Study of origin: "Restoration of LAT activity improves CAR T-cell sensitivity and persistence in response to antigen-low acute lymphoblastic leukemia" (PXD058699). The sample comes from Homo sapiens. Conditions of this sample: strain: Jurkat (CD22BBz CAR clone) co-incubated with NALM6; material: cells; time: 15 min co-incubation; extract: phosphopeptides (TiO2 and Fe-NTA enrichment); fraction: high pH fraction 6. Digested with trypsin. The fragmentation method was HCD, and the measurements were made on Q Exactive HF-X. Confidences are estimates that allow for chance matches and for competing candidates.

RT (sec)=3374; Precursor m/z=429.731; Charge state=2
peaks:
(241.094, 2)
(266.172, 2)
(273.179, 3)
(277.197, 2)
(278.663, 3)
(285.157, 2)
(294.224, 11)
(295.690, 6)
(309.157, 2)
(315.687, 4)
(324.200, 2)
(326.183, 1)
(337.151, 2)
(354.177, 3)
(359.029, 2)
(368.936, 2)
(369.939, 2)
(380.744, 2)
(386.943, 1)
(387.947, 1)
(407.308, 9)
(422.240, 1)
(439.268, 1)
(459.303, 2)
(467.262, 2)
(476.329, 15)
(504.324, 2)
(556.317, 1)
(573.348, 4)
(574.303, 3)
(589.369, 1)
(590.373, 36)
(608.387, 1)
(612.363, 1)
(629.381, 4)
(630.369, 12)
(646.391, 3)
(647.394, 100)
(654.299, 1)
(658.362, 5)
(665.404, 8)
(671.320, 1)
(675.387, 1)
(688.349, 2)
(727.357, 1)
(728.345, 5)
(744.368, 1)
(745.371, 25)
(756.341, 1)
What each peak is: y2-NH3 at 277.20; b3 at 285.16; y2 at 294.22; y5-H3PO4^2+ at 295.69; y6-H3PO4^2+ at 324.20; b4-H3PO4 at 354.18; precursor-H3PO4^2+ at 380.74; y3 at 407.31; b5-H3PO4 at 467.26; y4-H3PO4 at 476.33; y4 at 574.30; y5-H3PO4 at 590.37; y6-H3PO4 at 647.39; y5-NH3 at 671.32; y5 at 688.35; y6-H2O at 727.36; y6-NH3 at 728.35; y6 at 745.37
Proposed sequence: LGNS[+79.9663]LLR[+6.0201]
Confidence in the match: 99%
Elemental formula: C27[13C]6H62N11O13P; Matched intensity: 74%; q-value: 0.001; Source protein: Nuclear mitotic apparatus protein 1 (NUMA1, Q14980); Location: 2059-2065; Species: Homo sapiens